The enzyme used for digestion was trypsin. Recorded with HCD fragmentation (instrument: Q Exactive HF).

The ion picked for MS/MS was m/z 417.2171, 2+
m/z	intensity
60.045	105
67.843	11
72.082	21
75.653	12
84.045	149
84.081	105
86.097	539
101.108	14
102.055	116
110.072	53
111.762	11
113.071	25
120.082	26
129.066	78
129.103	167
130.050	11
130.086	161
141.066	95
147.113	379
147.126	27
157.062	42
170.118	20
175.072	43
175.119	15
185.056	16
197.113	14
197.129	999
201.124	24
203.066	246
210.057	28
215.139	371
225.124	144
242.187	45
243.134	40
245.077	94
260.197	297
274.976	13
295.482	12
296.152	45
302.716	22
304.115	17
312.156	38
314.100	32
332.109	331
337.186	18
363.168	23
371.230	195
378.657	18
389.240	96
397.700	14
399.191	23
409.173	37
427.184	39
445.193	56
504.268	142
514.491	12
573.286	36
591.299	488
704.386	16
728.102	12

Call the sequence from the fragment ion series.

Precursor m/z 417.2171, charge 2+, neutral mass 832.420 Da.

From the C-terminus, the y series, with water plus one proton (19.018) as its origin:
y1 147.113: +128.095 = K
y2 260.197: +113.084 = L/I
y3 389.240: +129.043 = E
y4 504.268: +115.028 = D
y5 591.299: +87.031 = S
y6 704.386: +113.087 = L/I
From the final y ion to the full peptide (MH+): 129.04 = E

b ions, from the N-terminus, starting at a proton (1.007):
b2 243.134: +242.127 = a mass that would fit E + L/I, or K + N
b4 445.193: +202.059 = a mass that would fit A + M, or D + S
From: last b ion; to: whole peptide (MH+ - H2O); difference: 370.22 = a gap of unknown composition

The matched sequence, ELSDELK, has a theoretical mass of 832.418 Da. The ladders do not distinguish L from I.

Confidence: very high, 98%
Explained peaks:
  60.045 imm(S)
  84.045 imm(E-H2O)
  84.081 imm(K-NH3)
  86.097 imm(L/I)
  101.108 imm(K)
  102.055 a1
  129.103 y1-H2O
  130.086 y1-NH3
  147.113 y1
  175.072 internal-SD-CO
  185.056 internal-SD-H2O
  201.124 internal-LS
  203.066 internal-SD
  215.139 a2
  225.124 b2-H2O
  242.187 y2-H2O
  243.134 b2
  245.077 internal-DE
  260.197 y2
  296.152 y5^2
  312.156 b3-H2O
  314.100 internal-SDE-H2O
  332.109 internal-SDE
  371.230 y3-H2O
  389.240 y3
  427.184 b4-H2O
  445.193 b4
  504.268 y4
  573.286 y5-H2O
  591.299 y5
  704.386 y6